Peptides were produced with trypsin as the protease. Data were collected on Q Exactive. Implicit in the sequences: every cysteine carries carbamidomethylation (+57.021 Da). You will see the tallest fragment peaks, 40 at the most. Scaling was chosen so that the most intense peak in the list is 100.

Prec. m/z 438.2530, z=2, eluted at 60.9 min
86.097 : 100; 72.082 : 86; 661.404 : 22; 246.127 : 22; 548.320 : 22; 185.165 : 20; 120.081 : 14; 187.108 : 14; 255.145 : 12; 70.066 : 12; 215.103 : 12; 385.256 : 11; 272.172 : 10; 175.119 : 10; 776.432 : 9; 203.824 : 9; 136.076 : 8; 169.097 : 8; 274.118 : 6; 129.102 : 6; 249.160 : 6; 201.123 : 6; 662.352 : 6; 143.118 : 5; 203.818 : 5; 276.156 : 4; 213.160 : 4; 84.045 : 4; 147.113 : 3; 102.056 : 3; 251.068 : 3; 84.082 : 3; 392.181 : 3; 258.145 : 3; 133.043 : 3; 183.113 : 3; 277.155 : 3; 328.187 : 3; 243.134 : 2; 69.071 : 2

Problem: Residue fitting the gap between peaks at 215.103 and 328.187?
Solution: The two peaks differ by 113.084; this matches leucine or isoleucine (L/I), residue mass 113.084.

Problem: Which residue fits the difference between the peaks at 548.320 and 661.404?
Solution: gap=113.084; residue=leucine or isoleucine (L/I); residue mass=113.084

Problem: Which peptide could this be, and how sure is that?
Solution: VDLYIPR
How sure: 99%

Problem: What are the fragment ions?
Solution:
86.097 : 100 [L/I immonium]; 72.082 : 86 [V immonium]; 661.404 : 22 [y5]; 246.127 : 22 [unknown]; 548.320 : 22 [y4]; 185.165 : 20 [unknown]; 120.081 : 14 [unknown]; 187.108 : 14 [a2]; 255.145 : 12 [y2-NH3]; 70.066 : 12 [P immonium]; 215.103 : 12 [b2]; 385.256 : 11 [y3]; 272.172 : 10 [y2]; 175.119 : 10 [y1]; 776.432 : 9 [y6]; 203.824 : 9 [unknown]; 136.076 : 8 [Y immonium]; 169.097 : 8 [unknown]; 274.118 : 6 [unknown]; 129.102 : 6 [unknown]; 249.160 : 6 [internal LY-CO]; 201.123 : 6 [unknown]; 662.352 : 6 [unknown]; 143.118 : 5 [unknown]; 203.818 : 5 [unknown]; 276.156 : 4 [unknown]; 213.160 : 4 [unknown]; 84.045 : 4 [unknown]; 147.113 : 3 [unknown]; 102.056 : 3 [unknown]; 251.068 : 3 [unknown]; 84.082 : 3 [unknown]; 392.181 : 3 [internal DLY]; 258.145 : 3 [unknown]; 133.043 : 3 [unknown]; 183.113 : 3 [unknown]; 277.155 : 3 [internal LY]; 328.187 : 3 [b3]; 243.134 : 2 [unknown]; 69.071 : 2 [unknown]